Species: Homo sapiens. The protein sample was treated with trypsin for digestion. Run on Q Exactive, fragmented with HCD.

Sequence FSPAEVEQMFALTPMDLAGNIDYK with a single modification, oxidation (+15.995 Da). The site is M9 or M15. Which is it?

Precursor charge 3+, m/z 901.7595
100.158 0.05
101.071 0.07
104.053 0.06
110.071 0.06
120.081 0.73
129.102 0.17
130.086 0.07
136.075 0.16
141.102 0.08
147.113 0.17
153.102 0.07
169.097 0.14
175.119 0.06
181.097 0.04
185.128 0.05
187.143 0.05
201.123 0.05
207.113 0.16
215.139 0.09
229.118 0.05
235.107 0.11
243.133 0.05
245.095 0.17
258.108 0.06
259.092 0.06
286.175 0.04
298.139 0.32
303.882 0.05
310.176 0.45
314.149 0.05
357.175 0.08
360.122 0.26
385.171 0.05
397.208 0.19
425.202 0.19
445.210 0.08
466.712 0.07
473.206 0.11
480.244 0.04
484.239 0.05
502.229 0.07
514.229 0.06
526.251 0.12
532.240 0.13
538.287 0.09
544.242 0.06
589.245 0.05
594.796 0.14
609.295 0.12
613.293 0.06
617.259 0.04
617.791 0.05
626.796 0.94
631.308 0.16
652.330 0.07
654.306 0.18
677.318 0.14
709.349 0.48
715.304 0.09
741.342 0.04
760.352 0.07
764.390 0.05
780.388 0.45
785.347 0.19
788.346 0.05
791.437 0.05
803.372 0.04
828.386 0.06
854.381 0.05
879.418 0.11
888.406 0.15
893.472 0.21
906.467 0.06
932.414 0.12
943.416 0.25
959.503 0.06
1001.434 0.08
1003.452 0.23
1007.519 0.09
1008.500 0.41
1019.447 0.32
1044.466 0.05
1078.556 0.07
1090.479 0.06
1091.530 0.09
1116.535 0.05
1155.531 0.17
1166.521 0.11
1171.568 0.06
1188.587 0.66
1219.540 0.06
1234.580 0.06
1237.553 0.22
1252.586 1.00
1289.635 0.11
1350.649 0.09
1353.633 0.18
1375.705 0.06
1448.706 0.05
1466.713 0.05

The modification sits at M15, so the peptide is FSPAEVEQMFALTPM[+15.9949]DLAGNIDYK. Looking at y11^2 at 626.796, b9 at 1019.447 and y11 at 1252.586, the match is with M15, not with M9.

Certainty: 99%
What each peak is:
1252.59	y11
626.80	y11^2
120.08	imm(F)
1188.59	y11-64
709.35	y6
310.18	y2
780.39	y7
1008.50	y9
298.14	int PAE
1019.45	b9
360.12	int PM[+15.9949]D
1237.55	b11
893.47	y8
397.21	int PAEV
425.20	y3
654.31	int PAEVEQ
1353.63	y12
129.10	y1-18
245.10	int PM[+15.9949]
1155.53	y10
147.11	y1
207.11	a2
631.31	b6
136.08	imm(Y)
888.41	b8
169.10	int PA
677.32	y12^2
594.80	y11-64^2
532.24	b5
526.25	int PAEVE
235.11	b2
473.21	int PM[+15.9949]DL
1289.64	y12-64
1166.52	b10
1091.53	y10-64
215.14	int LT
1350.65	b12
538.29	y4
141.10	int PA-28
1001.43	b9-18
357.18	int VEQ
760.35	b7
130.09	y1-17
652.33	y5
101.07	imm(Q)
1234.58	y11-18
258.11	int EQ
613.29	b6-18
1219.54	b11-18
104.05	imm(M)
514.23	b5-18
544.24	int PM[+15.9949]DLA
385.17	int SPAE
185.13	int AL
187.14	int LT-28
617.79	y11-18^2
1466.71	y13
314.15	b3-18
1448.71	y13-18
201.12	int EV-28
229.12	int EV
286.18	int ALT